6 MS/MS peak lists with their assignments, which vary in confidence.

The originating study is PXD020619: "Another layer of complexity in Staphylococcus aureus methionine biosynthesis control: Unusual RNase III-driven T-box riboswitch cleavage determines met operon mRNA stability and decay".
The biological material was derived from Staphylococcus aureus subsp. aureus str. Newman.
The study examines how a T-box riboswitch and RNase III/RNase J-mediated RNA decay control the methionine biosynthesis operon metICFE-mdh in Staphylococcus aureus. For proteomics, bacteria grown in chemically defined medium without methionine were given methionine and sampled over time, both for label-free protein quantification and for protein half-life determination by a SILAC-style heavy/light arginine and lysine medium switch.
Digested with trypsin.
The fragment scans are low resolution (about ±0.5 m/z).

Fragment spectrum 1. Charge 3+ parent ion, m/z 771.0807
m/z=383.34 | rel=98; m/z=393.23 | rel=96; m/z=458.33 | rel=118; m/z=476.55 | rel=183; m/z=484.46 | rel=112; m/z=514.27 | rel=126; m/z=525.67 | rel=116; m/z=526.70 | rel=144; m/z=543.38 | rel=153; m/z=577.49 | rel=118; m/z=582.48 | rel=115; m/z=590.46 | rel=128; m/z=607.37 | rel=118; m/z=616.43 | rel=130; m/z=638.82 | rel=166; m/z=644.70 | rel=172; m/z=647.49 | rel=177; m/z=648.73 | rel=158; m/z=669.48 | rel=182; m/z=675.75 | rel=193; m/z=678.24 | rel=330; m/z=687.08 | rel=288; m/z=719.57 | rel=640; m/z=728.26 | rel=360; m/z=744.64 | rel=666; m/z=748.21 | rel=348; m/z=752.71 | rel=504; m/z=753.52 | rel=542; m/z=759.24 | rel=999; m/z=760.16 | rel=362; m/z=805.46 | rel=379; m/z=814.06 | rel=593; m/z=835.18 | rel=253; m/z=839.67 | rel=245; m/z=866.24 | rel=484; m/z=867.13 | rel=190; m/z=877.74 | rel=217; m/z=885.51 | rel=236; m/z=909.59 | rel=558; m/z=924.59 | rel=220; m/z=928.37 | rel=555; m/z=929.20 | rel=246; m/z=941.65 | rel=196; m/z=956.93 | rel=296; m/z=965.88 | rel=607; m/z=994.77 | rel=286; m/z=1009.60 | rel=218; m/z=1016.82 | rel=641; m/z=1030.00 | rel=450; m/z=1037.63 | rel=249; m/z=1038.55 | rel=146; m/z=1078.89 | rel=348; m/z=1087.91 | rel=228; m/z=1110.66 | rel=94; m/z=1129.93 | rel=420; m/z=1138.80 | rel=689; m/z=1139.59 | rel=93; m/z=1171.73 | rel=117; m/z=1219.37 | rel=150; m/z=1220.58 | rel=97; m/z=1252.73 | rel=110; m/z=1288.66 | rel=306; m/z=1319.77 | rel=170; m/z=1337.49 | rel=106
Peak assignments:
- 1171.73: y10
- 590.46: b6
- 647.49: b7 +G
- 514.27: b11^2
- 965.88: b19^2
- 1078.89: b21^2 +II
- 458.33: b5-18
- 669.48: b14-18^2 or y12-18^2
- 678.24: y12^2 or b14^2
Candidates: {"SFAGINGVPIALNTTDTEEIIK[+8.0142]": 0.50}

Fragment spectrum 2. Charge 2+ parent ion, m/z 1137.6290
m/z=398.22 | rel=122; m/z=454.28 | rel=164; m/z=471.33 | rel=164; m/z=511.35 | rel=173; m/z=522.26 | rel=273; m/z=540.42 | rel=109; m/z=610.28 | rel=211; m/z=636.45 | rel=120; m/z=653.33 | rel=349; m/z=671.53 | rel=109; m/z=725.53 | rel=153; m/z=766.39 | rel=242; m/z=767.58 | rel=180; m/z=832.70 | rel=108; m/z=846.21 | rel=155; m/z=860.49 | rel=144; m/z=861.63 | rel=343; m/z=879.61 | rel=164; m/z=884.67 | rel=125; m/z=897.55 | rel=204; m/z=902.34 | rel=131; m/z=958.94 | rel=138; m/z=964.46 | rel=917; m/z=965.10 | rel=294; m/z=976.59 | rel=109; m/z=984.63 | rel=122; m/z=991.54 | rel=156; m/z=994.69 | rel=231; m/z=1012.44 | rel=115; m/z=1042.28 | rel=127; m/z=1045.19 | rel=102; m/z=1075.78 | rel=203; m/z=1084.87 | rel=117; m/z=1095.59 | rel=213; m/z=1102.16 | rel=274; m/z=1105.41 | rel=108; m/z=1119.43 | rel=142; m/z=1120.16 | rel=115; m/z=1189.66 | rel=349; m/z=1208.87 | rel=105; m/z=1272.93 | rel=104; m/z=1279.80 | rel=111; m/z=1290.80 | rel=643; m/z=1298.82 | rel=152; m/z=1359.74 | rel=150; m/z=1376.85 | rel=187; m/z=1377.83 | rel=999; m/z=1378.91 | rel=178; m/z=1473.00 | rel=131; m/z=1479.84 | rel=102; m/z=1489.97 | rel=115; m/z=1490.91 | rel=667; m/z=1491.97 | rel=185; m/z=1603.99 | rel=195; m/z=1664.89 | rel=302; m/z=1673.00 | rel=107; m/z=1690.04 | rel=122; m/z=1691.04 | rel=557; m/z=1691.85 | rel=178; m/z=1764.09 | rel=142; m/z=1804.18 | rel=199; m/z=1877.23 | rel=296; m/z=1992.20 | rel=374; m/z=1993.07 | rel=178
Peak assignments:
- 398.22: y4
- 511.35: y5 +I
- 725.53: y7 +DV
- 861.63: y8 +K[+8.0142]
- 976.59: y9 +D
- 1075.78: y10 +V
- 1189.66: y11 +N
- 1290.80: y12 +T
- 1377.83: y13 +S
- 1490.91: y14 +L
- 1603.99: y15 +L
- 1691.04: y16 +S
- 846.21: y16^2
- 1804.18: y17 +I
- 994.69: y19^2 +AL
- 1045.19: y20^2 +T
- 471.33: b5
- 671.53: b7 +IS
- 897.55: b9 +LL
- 984.63: b10 +S
- 1298.82: b13 +TNV
- 1664.89: b16 +DK[+8.0142]D
- 1764.09: b17 +V
- 1877.23: b18 +I
- 1992.20: b19 +D
- 1473.00: y14-18
- 1673.00: y16-18
- 454.28: b5-17
- 653.33: b7-18
- 879.61: b9-18
- 1378.91: y13 iso1
- 1491.97: y14 iso1
- 1691.85: y16 iso1
- 1993.07: b19 iso1
Candidates: {"NATALISLLSTNVDK[+8.0142]DVIDAGK[+8.0142]": 0.99}
Formula: C85[13C]12H168N22[15N]4O35
Bonds covered: 17 of 21
Source protein: Putative 2-hydroxyacid dehydrogenase SAV2305 (SAV2305, Q99RW8)
Order taken from the database: N1-A2, A4-L5, A20-K22

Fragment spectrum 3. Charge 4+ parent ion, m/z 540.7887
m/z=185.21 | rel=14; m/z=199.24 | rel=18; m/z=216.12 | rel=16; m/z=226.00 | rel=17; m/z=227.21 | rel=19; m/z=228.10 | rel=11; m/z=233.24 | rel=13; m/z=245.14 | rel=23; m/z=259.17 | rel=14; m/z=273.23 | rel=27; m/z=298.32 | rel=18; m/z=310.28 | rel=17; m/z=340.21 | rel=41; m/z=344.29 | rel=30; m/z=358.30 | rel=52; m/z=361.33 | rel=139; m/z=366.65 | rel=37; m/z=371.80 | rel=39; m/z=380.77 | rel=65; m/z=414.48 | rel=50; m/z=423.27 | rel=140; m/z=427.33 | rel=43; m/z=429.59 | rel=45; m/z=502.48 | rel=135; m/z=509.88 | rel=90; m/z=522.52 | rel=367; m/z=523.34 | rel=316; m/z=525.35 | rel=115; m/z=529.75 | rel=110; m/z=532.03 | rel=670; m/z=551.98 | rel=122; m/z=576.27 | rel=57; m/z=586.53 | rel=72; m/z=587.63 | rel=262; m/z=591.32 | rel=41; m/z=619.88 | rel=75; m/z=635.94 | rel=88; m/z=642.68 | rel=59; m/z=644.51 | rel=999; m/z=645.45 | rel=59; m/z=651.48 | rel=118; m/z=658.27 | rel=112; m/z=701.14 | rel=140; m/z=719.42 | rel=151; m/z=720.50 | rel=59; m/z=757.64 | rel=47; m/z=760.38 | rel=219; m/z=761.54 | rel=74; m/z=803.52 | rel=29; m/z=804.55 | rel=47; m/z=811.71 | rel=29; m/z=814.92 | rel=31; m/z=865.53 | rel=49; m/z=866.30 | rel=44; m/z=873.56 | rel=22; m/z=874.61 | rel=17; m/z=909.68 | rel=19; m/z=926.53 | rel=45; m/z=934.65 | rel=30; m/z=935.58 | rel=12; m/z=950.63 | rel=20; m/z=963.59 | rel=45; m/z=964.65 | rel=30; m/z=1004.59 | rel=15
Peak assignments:
- 245.14: y4^2
- 803.52: y7 +QAD
- 502.48: y9^2 +AE
- 551.98: y10^2 +V
- 587.63: y11^2 +A
- 644.51: y12^2 +N
- 701.14: y13^2 +I
- 757.64: y14^2 +L
- 814.92: y15^2 +D
- 865.53: y16^2 +T
- 532.03: b4
- 760.38: b6 +DL
- 380.77: b6^2
- 873.56: b7 +I
- 529.75: b9^2 +NA
- 358.30: y3-18
- 658.27: y18^3 or y6-17
- 761.54: b6 iso1
Candidates: {"[+57.0215]-MNKTDLINAVAEQADLTKK": 0.60, "MNK[+57.0215]TDLINAVAEQADLTKK": 0.10}

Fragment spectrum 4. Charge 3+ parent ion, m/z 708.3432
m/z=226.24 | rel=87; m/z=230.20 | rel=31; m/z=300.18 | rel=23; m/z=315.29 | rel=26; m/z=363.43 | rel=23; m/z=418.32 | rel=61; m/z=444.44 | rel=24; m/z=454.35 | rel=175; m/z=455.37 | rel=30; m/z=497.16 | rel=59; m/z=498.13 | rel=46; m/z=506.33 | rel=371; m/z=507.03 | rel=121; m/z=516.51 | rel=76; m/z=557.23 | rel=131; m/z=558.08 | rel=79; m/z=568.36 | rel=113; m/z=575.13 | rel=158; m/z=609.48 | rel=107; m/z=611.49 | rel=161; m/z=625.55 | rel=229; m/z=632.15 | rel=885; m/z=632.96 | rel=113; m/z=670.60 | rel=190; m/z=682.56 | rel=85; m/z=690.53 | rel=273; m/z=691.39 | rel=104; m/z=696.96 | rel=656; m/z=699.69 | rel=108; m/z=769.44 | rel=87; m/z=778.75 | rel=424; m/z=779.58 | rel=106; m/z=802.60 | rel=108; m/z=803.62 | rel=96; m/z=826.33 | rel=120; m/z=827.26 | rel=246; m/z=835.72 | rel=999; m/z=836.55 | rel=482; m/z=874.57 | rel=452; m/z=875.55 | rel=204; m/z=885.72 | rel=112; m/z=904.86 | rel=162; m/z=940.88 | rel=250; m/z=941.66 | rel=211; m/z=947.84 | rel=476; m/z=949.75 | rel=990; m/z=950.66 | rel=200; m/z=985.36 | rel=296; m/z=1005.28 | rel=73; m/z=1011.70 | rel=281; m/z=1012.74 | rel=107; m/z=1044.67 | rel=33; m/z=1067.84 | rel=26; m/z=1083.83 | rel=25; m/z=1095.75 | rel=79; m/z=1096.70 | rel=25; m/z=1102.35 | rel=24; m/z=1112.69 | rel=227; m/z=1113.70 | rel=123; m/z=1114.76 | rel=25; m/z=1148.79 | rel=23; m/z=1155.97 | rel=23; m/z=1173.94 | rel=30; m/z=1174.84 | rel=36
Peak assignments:
- 226.24: y2 +AK[+8.0142]
- 454.35: y4 +VE
- 670.60: y6 +TD
- 874.57: y8 +GF
- 1011.70: y9 +H
- 506.33: y9^2
- 1148.79: y10 +H
- 575.13: y10^2
- 778.75: y13^2 +FFL
- 947.84: y16^2 +SK[+8.0142]D
- 1005.28: y17^2 +D
- 230.20: b2 +ND
- 568.36: b5 +SK[+8.0142]D
- 1112.69: b9
- 557.23: b9^2
- 625.55: b10^2 +H
- 835.72: b14^2
- 949.75: b16^2 +VE
- 985.36: b17^2 +A
- 300.18: b3-17
- 455.37: y4 iso1
- 875.55: y8 iso1
- 1012.74: y9 iso1
- 1113.70: b9 iso1
Candidates: {"NDSK[+8.0142]DFFLHHGFTDVEAK[+8.0142]": 0.99}
Formula: C83[13C]12H135N21[15N]4O30
Bonds covered: 10 of 17
Source protein: Uncharacterized N-acetyltransferase SAV1176 (SAV1176, Q931T2)
Order taken from the database: S3-D5, F6-L8, G11-F12, T13-D14, V15-E16

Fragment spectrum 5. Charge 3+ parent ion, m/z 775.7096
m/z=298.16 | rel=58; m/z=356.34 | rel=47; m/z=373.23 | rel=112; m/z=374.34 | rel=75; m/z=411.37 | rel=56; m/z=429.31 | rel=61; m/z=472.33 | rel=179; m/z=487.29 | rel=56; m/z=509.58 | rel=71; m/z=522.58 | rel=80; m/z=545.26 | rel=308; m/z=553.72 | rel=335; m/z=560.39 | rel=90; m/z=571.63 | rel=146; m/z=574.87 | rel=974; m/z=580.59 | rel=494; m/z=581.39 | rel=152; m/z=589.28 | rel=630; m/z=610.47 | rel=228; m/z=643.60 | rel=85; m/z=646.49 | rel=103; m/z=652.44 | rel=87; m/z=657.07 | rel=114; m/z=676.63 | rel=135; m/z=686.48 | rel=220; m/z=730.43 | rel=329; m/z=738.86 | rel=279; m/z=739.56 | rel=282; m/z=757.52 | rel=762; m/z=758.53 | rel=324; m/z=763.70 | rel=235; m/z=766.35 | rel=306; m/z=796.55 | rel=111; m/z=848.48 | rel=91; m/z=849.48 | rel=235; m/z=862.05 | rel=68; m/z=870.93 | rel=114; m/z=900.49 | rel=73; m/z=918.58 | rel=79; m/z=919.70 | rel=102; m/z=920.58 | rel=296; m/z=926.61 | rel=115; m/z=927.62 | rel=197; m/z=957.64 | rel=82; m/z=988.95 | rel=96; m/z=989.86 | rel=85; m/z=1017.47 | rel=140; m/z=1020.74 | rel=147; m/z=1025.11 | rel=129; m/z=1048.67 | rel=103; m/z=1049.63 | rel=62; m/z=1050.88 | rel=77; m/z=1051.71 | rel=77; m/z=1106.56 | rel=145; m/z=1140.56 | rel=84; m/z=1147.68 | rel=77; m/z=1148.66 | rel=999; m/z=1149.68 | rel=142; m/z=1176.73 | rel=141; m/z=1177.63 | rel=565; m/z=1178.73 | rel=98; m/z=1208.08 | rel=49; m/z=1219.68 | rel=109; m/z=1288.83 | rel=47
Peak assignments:
- 472.33: y3 +WTR[+10.0083]
- 686.48: y5 +TL
- 849.48: y6 +Y
- 920.58: y7 +A
- 1051.71: y8 +M
- 1148.66: y9 +P
- 574.87: y9^2
- 1219.68: y10 +A
- 610.47: y10^2
- 796.55: y14^2
- 1106.56: b12
- 553.72: b12^2
- 1177.63: b13 +A
- 589.28: b13^2
- 870.93: b18^2
- 927.62: b19^2 +L
- 1020.74: b20^2 +W
- 580.59: b13-18^2
- 862.05: b18-18^2
- 918.58: b19-18^2
- 738.86: b16^2 or y13-18^2
- 1149.68: y9 iso1
- 1178.73: b13 iso1
Candidates: {"ANSGHPGLPM[+15.9949]GAAPMAYTLWTR[+10.0083]": 0.85}
Formula: C96[13C]6H155N25[15N]4O29S2
Bonds covered: 10 of 21
Source protein: Transketolase (tkt, P66962)
Order taken from the database: A1-L8, P9-A12, T21-R22

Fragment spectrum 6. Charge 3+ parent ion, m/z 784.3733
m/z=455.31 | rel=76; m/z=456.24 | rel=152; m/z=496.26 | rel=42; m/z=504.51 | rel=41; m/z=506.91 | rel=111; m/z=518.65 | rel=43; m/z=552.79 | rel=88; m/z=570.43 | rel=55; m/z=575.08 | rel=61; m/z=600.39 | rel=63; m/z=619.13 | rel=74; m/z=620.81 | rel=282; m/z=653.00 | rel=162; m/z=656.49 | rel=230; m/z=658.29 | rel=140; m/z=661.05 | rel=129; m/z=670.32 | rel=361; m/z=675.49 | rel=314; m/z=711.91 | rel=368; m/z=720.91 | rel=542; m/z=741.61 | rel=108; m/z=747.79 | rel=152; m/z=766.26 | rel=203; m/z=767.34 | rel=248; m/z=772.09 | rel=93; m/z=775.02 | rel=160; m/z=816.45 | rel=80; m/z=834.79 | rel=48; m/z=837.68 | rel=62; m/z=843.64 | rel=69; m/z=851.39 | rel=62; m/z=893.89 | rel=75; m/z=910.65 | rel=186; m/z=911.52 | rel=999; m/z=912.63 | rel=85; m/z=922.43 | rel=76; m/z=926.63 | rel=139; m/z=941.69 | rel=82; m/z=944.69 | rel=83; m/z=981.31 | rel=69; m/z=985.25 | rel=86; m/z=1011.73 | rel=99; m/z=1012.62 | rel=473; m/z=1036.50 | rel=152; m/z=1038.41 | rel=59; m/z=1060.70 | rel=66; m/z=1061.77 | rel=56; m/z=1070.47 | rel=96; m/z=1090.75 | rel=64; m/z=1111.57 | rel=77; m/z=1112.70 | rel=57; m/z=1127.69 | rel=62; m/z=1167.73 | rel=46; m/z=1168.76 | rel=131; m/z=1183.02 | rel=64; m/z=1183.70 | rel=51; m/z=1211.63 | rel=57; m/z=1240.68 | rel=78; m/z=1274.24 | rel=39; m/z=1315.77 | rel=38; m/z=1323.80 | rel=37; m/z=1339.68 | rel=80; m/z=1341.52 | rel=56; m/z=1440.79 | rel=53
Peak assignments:
- 911.52: y8
- 456.24: y8^2
- 1012.62: y9 +T
- 506.91: y9^2
- 1111.57: y10 +V
- 1168.76: y11 +G
- 1315.77: y12 +F
- 658.29: y12^2
- 816.45: b7
- 1036.50: b9 +GY
- 1183.70: b10 +F
- 1240.68: b11 +G
- 620.81: b11^2
- 1339.68: b12 +V
- 670.32: b12^2
- 1440.79: b13 +T
- 720.91: b13^2
- 1070.47: b19^2
- 711.91: b13-18^2
- 912.63: y8 iso1
- 1112.70: y10 iso1
Candidates: {"VGYHC[+57.0215]AQGYFGVTPDLTC[+57.0215]LGK[+8.0142]": 0.90}
Formula: C98[13C]6H155N25[15N]2O31S2
Bonds covered: 7 of 20
Source protein: Glutamate-1-semialdehyde 2,1-aminomutase 1 (hemL1, A6QHK1)
Order taken from the database: V1-Q7, G8-Y9, P14-L19, G20-K21